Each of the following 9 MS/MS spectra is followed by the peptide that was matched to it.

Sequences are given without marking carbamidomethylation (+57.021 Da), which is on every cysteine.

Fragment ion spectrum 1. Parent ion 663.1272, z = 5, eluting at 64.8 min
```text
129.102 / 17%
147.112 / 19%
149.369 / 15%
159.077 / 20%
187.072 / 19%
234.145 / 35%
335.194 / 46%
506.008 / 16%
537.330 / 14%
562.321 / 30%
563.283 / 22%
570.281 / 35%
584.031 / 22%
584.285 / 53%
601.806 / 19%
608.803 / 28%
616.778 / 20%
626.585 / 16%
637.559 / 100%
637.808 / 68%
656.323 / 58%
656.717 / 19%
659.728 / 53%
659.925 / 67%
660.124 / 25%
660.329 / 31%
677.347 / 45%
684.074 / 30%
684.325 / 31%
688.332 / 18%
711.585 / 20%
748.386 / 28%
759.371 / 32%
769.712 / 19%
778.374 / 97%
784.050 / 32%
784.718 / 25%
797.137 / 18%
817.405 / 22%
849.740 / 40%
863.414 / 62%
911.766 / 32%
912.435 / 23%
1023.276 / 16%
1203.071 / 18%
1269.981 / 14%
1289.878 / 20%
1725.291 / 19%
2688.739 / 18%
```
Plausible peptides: {"QDEHGYISRSFSRRYALPEGVDADQVTSK": "probable, 90%"}
Modifications: none | Chemical formula: C142H219N43O49
Peaks accounted for:
147.112	y1 +K
234.145	y2 +S
335.194	y3 +T
562.321	y5 +QV
677.347	y6 +D
748.386	y7 +A
863.414	y8 +D
784.050	b20+++
129.102	y1-H2O
659.728	p-NH3^5
659.925	p-NH3^5 M+1
660.124	p-NH3^5 M+2
660.329	p-NH3^5 M+3

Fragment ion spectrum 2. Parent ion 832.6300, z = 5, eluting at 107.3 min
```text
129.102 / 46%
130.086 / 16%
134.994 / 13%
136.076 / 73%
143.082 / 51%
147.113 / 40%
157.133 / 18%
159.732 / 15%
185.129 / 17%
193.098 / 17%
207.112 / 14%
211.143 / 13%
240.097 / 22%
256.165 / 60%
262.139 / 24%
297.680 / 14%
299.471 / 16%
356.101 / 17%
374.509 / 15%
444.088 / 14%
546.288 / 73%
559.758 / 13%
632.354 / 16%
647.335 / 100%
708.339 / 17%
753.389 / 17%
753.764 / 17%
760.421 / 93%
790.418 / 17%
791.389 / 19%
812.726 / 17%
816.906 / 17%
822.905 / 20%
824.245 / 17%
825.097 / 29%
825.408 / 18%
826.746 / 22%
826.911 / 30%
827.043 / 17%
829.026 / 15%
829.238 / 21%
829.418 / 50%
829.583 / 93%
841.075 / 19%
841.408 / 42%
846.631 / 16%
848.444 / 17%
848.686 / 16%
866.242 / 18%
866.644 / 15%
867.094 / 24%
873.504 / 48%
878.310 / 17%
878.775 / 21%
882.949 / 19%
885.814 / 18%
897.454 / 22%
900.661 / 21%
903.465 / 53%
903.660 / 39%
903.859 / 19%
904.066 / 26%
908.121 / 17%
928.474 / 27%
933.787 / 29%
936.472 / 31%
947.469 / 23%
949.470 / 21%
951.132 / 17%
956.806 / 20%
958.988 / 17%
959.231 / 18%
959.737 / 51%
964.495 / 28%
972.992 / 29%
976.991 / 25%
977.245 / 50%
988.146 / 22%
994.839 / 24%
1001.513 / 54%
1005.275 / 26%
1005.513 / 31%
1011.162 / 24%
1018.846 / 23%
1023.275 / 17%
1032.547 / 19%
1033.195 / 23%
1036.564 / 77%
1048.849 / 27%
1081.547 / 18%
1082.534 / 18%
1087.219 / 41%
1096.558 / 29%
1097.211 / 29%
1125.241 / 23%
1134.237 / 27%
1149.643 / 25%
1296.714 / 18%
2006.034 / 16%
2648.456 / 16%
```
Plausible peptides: {"AALASGNHQIVEMCYQRTKNFDKLSFLYLITGNLDK": "probable, 90%"}
Modifications: only the fixed ones | Chemical formula: C185H292N50O55S2
Peaks accounted for:
147.113	y1 +K
262.139	y2 +D
546.288	y5 +GNL
647.335	y6 +T
760.421	y7 +I
873.504	y8 +L
1036.564	y9 +Y
1149.643	y10 +L
1296.714	y11 +F
1033.195	y25+++
143.082	b2 +AA
256.165	b3 +L
129.102	y1-H2O
130.086	y1-NH3
829.026	p-H2O^5
136.076	immonium Y

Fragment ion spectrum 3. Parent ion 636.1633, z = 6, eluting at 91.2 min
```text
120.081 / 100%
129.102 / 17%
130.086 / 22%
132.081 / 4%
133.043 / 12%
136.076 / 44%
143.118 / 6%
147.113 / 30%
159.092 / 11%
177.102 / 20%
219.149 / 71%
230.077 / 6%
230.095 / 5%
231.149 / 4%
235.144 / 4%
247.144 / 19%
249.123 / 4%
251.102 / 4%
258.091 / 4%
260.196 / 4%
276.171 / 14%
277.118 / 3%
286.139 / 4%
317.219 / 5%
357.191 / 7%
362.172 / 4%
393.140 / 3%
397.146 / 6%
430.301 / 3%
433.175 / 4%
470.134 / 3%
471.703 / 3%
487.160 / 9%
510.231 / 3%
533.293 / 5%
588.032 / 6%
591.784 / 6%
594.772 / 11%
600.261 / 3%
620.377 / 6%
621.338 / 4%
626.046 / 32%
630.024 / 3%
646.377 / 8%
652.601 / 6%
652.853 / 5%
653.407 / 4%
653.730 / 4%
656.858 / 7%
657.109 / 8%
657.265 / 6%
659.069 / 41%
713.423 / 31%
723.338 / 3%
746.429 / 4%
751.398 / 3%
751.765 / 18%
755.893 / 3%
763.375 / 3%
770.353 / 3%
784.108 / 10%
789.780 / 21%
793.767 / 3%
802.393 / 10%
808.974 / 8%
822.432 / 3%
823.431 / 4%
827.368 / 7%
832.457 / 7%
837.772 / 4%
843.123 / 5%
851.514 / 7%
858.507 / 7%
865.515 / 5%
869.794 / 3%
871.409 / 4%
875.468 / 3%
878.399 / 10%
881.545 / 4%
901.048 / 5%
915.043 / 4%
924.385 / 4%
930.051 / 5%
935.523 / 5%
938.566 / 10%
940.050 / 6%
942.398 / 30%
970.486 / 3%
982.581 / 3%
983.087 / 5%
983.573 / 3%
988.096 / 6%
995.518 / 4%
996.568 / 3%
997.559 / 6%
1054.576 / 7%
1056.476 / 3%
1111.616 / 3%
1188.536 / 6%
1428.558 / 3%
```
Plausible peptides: {"FVDGLM[+15.9949]IHSGDPCNDYVNTATRHVLLRQGVLGIK": "probable, 90%"}
Modifications: oxidation on M6 | Chemical formula: C166H267N49O50S2
Peaks accounted for:
147.113	y1 +K
260.196	y2 +I
317.219	y3 +G
430.301	y4 +L
881.545	y16++
588.032	y16+++
938.566	y17++ +N
626.046	y17+++
988.096	y18++ +V
659.069	y18+++
713.423	y19+++ +Y
751.765	y20+++ +D
789.780	y21+++ +N
843.123	y22+++ +C
875.468	y23+++ +P
247.144	b2 +FV
362.172	b3 +D
1188.536	b11
594.772	b11++
827.368	b22+++
129.102	y1-H2O
130.086	y1-NH3
930.051	y17-NH3++
219.149	a2
230.077	internal-ND
230.095	internal-PC-CO
258.091	internal-PC
286.139	internal-DGL
393.140	internal-NDY
397.146	internal-HSGD
433.175	internal-DGLM[+15.9949]
487.160	internal-DPCN
120.081	immonium F
133.043	immonium C(cam)
136.076	immonium Y

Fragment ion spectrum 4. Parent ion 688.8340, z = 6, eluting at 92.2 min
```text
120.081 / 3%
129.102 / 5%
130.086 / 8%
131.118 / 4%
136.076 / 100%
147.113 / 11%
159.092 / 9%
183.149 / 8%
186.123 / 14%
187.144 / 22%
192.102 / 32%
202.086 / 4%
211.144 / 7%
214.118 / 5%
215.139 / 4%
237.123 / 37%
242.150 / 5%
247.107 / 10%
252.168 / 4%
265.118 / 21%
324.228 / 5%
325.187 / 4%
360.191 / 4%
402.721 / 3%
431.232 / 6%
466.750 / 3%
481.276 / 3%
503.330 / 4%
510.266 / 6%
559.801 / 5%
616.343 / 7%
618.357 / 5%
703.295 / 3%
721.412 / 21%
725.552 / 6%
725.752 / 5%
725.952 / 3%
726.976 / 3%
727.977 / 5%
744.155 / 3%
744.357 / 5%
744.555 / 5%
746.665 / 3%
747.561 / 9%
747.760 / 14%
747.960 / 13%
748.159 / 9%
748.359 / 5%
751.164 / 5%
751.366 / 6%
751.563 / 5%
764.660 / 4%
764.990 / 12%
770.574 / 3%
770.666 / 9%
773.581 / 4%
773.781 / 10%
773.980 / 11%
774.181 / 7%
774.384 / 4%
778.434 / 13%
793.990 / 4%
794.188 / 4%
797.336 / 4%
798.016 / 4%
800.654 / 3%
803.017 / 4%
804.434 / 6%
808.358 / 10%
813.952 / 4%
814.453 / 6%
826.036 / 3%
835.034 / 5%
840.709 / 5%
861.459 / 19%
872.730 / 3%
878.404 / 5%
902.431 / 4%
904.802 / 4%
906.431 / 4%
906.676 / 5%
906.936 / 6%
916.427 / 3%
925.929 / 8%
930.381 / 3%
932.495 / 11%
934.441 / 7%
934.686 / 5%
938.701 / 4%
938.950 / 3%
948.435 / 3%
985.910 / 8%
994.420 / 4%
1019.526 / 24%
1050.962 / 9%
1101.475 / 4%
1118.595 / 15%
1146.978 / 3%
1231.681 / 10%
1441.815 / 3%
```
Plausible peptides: {"YTIQDDGHSDWVSCVRFSPNHANPIIVSAGWDRTVK": "probable, 90%"}
Modifications: only the fixed ones | Chemical formula: C182H271N53O56S
Peaks accounted for:
147.113	y1 +K
503.330	y4 +RTV
252.168	y4++
618.357	y5 +D
804.434	y6 +W
402.721	y6++
861.459	y7 +G
431.232	y7++
932.495	y8 +A
466.750	y8++
1019.526	y9 +S
510.266	y9++
1118.595	y10 +V
559.801	y10++
1231.681	y11 +I
616.343	y11++
1441.815	y13 +PI
721.412	y13++
481.276	y13+++
778.434	y14++ +N
813.952	y15++ +A
265.118	b2 +YT
129.102	y1-H2O
130.086	y1-NH3
247.107	b2-H2O
360.191	b3-H2O
237.123	a2
183.149	internal-PI-CO
187.144	internal-TI-CO
211.144	internal-PI
215.139	internal-TI
242.150	internal-IQ
324.228	internal-PII
325.187	internal-NPI
120.081	immonium F
136.076	immonium Y
159.092	immonium W
814.453	y15++ M+1

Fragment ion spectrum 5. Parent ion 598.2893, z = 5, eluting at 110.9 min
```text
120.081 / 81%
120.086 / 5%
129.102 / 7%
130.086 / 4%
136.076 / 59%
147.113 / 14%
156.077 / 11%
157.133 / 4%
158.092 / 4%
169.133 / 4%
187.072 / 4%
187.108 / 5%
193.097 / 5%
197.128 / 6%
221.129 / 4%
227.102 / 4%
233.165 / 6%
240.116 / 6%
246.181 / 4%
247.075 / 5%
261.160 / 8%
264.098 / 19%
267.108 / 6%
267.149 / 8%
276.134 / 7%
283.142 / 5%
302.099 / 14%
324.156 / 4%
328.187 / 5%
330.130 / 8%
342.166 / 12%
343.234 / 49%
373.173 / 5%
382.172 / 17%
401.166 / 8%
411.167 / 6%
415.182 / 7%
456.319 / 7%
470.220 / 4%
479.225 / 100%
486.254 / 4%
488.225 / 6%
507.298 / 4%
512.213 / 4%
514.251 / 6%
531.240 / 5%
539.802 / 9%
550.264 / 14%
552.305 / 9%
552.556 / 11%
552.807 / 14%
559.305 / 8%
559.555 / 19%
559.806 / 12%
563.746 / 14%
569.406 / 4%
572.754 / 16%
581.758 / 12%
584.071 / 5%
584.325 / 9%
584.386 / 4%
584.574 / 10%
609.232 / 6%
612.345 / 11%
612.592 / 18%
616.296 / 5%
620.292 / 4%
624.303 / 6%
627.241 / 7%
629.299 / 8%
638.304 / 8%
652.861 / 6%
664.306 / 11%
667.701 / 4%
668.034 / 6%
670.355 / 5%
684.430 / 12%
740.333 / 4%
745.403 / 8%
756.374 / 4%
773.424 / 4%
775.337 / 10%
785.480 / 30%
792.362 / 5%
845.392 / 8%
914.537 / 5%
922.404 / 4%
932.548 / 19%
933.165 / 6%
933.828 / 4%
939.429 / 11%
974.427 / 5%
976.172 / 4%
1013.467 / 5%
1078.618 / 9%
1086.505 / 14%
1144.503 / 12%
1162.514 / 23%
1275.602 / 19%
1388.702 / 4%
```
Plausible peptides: {"MDDGQVRTASTIIADDVIFFQNAPPEH": "secure, 99%"}
Modifications: none | Chemical formula: C130H199N35O44S
Peaks accounted for:
156.077	y1 +H
382.172	y3 +PE
479.225	y4 +P
240.116	y4++
550.264	y5 +A
664.306	y6 +N
792.362	y7 +Q
939.429	y8 +F
470.220	y8++
1086.505	y9 +F
247.075	b2 +MD
974.427	b9
531.240	b10++ +S
1162.514	b11 +T
581.758	b11++
1275.602	b12 +I
638.304	b12++
845.392	b16++
267.108	y2-H2O
775.337	y7-NH3
922.404	y8-NH3
1144.503	b11-H2O
572.754	b11-H2O++
629.299	b12-H2O++
283.142	internal-NAP
302.099	internal-ADD
324.156	internal-PPE
328.187	internal-DVI
330.130	internal-DDV
401.166	internal-ADDV
415.182	internal-IADD
507.298	internal-VIFF
120.081	immonium F

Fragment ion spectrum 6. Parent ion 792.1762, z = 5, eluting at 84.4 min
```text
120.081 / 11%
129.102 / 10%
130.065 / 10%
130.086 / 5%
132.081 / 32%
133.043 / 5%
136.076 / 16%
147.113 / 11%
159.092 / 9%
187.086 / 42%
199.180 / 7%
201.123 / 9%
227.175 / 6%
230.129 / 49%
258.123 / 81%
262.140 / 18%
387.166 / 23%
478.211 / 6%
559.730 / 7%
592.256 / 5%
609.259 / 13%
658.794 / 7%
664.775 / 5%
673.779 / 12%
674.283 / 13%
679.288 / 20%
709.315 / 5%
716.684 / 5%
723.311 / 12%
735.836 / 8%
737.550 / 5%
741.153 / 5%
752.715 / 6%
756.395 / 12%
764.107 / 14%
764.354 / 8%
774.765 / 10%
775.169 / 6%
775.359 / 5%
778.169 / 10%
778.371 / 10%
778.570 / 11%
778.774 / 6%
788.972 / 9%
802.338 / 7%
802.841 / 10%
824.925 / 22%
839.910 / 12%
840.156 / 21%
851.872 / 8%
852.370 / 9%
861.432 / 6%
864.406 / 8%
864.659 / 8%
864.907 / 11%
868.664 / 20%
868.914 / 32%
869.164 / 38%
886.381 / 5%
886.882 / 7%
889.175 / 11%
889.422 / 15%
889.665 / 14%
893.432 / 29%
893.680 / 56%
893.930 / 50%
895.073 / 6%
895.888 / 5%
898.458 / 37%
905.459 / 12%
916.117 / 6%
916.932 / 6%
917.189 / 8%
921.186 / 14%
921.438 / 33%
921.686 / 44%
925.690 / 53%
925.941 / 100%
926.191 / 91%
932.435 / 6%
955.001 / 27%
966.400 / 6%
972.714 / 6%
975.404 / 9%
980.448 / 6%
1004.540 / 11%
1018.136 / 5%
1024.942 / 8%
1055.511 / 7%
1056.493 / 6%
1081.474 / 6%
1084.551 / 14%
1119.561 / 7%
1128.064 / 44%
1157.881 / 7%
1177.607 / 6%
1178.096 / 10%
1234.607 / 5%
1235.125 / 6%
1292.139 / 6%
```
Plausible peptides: {"AWEVDTCRGHYNNVSCVLFHARHELILSNSEDK": "secure, 99%"}
Modifications: only the fixed ones | Chemical formula: C170H258N52O54S2
Peaks accounted for:
147.113	y1 +K
262.140	y2 +D
478.211	y4 +SE
592.256	y5 +N
679.288	y6 +S
905.459	y8 +IL
756.395	y13++
824.925	y14++ +H
898.458	y15++ +F
955.001	y16++ +L
1004.540	y17++ +V
1084.551	y18++ +C
1128.064	y19++ +S
1177.607	y20++ +V
1234.607	y21++ +N
861.432	y22+++ +N
1157.881	y29+++
258.123	b2 +AW
387.166	b3 +E
802.338	b13++
851.872	b14++ +V
975.404	b16++ +SC
1024.942	b17++ +V
1081.474	b18++ +L
980.448	b24+++
1018.136	b25+++ +L
129.102	y1-H2O
130.086	y1-NH3
187.086	y3-H2O++
886.381	b15-H2O++
886.882	b15-NH3++
966.400	b16-H2O++
230.129	a2
120.081	immonium F
133.043	immonium C(cam)
136.076	immonium Y
159.092	immonium W
802.841	b13++ M+1
852.370	b14++ M+1

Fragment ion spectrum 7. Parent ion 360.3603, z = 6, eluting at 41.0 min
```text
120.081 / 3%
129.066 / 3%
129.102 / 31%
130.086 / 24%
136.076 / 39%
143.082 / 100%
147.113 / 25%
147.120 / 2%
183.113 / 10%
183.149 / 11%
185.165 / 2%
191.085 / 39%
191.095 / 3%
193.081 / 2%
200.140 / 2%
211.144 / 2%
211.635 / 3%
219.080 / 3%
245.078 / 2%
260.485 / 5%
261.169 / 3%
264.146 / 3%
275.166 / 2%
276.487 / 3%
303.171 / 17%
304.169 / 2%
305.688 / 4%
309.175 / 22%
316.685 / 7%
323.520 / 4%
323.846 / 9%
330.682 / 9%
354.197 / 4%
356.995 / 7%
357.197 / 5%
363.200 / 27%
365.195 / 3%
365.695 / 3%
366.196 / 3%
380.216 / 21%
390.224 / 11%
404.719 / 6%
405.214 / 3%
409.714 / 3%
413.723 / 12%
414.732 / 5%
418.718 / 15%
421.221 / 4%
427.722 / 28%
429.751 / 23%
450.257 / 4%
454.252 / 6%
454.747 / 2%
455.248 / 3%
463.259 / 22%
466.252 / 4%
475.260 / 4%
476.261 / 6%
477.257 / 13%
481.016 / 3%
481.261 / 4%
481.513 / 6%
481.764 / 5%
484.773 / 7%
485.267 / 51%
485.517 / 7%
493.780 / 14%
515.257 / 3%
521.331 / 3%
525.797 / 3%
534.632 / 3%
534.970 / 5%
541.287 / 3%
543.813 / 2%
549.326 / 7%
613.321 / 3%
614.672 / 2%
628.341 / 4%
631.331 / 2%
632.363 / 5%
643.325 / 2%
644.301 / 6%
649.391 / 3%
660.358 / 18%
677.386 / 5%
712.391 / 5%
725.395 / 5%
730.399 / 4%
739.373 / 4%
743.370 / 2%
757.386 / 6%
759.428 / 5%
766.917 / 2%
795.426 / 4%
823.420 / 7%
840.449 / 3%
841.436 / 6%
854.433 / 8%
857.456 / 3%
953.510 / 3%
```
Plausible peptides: {"SMPIRKDDEVQVVRGHYK": "probable, 90%"}
Modifications: none | Chemical formula: C93H153N29O28S
Peaks accounted for:
147.113	y1 +K
660.358	y5
330.682	y5++
759.428	y6 +V
380.216	y6++
429.751	y7++ +V
493.780	y8++ +Q
614.672	y15+++
219.080	b2 +SM
129.102	y1-H2O
130.086	y1-NH3
643.325	y5-NH3
485.267	y8-NH3++
191.085	a2
450.257	internal-VRGH
515.257	internal-RKDD
725.395	internal-PIRKDD
136.076	immonium Y

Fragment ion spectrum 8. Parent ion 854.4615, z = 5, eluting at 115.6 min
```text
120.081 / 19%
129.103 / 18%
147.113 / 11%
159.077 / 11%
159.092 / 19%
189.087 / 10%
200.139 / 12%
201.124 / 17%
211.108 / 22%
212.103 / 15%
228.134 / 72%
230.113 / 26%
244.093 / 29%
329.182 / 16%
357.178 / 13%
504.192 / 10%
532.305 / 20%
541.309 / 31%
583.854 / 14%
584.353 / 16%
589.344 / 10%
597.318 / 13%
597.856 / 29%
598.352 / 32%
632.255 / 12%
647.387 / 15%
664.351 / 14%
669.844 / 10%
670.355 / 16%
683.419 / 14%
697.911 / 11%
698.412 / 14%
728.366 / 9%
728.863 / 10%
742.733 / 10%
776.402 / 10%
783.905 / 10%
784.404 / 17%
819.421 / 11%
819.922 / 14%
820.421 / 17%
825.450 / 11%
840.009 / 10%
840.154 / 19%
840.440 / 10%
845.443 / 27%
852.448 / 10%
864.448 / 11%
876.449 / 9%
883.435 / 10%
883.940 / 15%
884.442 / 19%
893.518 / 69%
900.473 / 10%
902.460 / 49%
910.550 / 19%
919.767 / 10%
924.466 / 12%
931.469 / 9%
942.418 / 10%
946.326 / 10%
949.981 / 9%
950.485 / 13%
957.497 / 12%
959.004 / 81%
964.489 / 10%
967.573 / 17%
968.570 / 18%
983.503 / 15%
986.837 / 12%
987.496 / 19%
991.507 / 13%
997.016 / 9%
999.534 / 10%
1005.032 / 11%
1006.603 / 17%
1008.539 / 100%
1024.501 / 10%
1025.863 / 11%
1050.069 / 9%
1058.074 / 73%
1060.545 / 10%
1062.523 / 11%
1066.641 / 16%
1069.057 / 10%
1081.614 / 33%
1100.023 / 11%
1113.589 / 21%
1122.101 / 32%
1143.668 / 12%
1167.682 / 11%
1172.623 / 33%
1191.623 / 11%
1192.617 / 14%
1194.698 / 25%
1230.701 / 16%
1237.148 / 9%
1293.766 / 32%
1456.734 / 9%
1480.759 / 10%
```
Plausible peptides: {"VQTAALRAVGNIVTGTDEQTQVVLNCDALSHLPALLSHQK": "probable, 90%"}
Modifications: only the fixed ones | Chemical formula: C183H307N55O60S
Peaks accounted for:
147.113	y1 +K
893.518	y8
1006.603	y9 +L
1143.668	y10 +H
1230.701	y11 +S
845.443	y15++
902.460	y16++ +N
959.004	y17++ +L
1008.539	y18++ +V
1058.074	y19++ +V
1122.101	y20++ +Q
1172.623	y21++ +T
228.134	b2 +VQ
329.182	b3 +T
910.550	b9
967.573	b10 +G
1081.614	b11 +N
541.309	b11++
1194.698	b12 +I
597.856	b12++
1293.766	b13 +V
647.387	b13++
697.911	b14++ +T
129.103	y1-H2O
950.485	y17-NH3++
999.534	y18-H2O++
1113.589	y20-NH3++
211.108	b2-NH3
532.305	b11-H2O++
589.344	b12-NH3++
825.450	b17-H2O++
1005.032	b20-NH3++
1069.057	b21-NH3++
200.139	a2
159.077	internal-TG
201.124	internal-VT
212.103	internal-QT-H2O
230.113	internal-QT
698.412	b14++ M+1
968.570	b10 M+1

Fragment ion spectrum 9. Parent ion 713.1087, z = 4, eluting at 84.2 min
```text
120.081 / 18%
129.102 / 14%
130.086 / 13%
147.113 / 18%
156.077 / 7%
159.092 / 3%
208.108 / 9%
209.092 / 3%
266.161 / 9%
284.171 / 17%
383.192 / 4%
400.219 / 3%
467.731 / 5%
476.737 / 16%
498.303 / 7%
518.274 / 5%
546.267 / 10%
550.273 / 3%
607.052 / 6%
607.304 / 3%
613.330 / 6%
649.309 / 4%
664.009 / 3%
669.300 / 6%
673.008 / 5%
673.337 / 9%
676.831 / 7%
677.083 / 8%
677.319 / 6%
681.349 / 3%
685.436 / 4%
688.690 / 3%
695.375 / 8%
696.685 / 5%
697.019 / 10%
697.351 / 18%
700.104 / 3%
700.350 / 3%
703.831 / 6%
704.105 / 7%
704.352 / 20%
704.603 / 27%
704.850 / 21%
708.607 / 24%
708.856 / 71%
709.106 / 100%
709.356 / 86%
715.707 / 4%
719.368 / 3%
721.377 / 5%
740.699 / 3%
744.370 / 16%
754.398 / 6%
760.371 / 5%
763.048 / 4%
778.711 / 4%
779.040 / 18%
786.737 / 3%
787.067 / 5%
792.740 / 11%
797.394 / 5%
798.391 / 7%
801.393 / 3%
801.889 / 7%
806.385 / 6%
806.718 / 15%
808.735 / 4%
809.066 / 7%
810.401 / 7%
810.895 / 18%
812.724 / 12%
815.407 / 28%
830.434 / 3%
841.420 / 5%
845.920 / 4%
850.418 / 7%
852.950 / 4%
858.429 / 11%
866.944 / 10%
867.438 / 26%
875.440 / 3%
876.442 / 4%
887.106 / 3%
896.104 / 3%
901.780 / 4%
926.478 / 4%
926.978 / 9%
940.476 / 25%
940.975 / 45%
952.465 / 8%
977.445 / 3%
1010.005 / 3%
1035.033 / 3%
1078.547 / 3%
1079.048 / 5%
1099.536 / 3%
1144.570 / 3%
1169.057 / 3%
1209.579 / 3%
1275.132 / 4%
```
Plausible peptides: {"QPSLHMSAAAASRDITLFHAMDTLHK": "secure, 99%"}
Modifications: none | Chemical formula: C123H197N37O37S2
Peaks accounted for:
147.113	y1 +K
284.171	y2 +H
498.303	y4 +TL
613.330	y5 +D
744.370	y6 +M
815.407	y7 +A
952.465	y8 +H
476.737	y8++
1099.536	y9 +F
550.273	y9++
1035.033	y19++
1078.547	y20++ +S
719.368	y20+++
763.048	y21+++ +M
808.735	y22+++ +H
875.440	y24+++ +SL
901.780	b25+++
129.102	y1-H2O
130.086	y1-NH3
266.161	y2-H2O
797.394	y7-H2O
467.731	y8-H2O++
208.108	b2-H2O
209.092	b2-NH3
546.267	b5-NH3
977.445	b10-NH3
703.831	b14-NH3++
760.371	b15-NH3++
810.401	b16-H2O++
810.895	b16-NH3++
866.944	b17-H2O++
867.438	b17-NH3++
940.476	b18-H2O++
940.975	b18-NH3++
708.607	p-H2O++++
708.856	p-NH3++++
120.081	immonium F
709.106	p-NH3++++ M+1
709.356	p-NH3++++ M+2
809.066	y22+++ M+1
1079.048	y20++ M+1

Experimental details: This one is from Trichoplusia ni. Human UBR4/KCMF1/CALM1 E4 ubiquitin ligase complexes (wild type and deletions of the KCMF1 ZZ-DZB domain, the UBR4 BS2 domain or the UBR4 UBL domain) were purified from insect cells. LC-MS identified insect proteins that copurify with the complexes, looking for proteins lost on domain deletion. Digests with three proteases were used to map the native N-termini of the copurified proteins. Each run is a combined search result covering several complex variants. Sample conditions: strain: High Five cells; material: purified recombinant human UBR4/KCMF1/CALM1 complex with copurified insect proteins; extract: HisTrap affinity and size-exclusion purification. For digestion, trypsin was used. The peptide ions were fragmented by HCD; the mass spectrometer was Orbitrap Exploris 480.